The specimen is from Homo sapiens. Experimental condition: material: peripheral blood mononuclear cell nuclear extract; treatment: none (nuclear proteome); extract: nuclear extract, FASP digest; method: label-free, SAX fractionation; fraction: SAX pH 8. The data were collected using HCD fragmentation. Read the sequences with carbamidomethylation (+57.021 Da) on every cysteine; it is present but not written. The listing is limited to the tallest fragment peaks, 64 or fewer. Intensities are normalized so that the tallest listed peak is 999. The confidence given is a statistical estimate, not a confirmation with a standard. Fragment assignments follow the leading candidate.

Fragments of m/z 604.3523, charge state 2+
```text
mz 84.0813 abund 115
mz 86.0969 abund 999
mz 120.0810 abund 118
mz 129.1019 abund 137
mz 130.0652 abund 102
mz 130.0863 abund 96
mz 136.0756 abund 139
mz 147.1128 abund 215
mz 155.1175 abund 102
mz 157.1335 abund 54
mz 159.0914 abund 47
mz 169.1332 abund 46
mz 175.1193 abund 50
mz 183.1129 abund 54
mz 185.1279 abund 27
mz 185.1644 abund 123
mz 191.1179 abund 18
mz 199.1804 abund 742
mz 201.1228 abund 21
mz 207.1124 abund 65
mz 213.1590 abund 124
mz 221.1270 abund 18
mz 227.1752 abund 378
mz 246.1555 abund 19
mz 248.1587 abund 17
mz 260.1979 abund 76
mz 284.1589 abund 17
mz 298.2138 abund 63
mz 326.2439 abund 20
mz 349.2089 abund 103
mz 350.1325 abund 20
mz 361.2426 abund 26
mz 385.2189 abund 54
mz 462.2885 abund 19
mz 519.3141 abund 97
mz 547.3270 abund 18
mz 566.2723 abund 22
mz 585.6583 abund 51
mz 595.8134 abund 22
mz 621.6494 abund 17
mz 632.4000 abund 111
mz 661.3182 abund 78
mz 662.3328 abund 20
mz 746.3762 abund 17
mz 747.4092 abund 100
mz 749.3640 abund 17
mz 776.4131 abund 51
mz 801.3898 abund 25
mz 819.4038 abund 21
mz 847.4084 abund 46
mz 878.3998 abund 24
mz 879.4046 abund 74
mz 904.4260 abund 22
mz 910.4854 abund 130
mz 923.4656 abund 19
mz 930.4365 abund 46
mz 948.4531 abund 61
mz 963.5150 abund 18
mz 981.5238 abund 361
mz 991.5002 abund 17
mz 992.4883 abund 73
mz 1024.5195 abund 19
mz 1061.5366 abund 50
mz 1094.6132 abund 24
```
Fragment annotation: y1+ at 147.1128 | y2+ at 248.1587 | y3+ at 349.2089 | y4+ at 462.2885 | y5+ at 519.3141 | y6+ at 632.4000 | y8+ at 910.4854 | y9+ at 981.5238 | y10+ at 1094.6132 | b2+ at 227.1752 | b3+ at 298.2138 | y1-H2O+ at 129.1019 | y1-NH3+ at 130.0863 | y9-H2O+ at 963.5150 | a2+ at 199.1804 | internal LA-CO at 157.1335 | internal LA at 185.1279 | internal AYD at 350.1325 | imm. K-NH3 at 84.0813 | imm. L/I at 86.0969 | imm. Y at 136.0756
Leading candidate: LLAYDLGLTTK 99%
Intensity explained: 66%
Cleavages seen: 9 of 10
Organism: Homo sapiens
Neutral mass: 1206.690 Da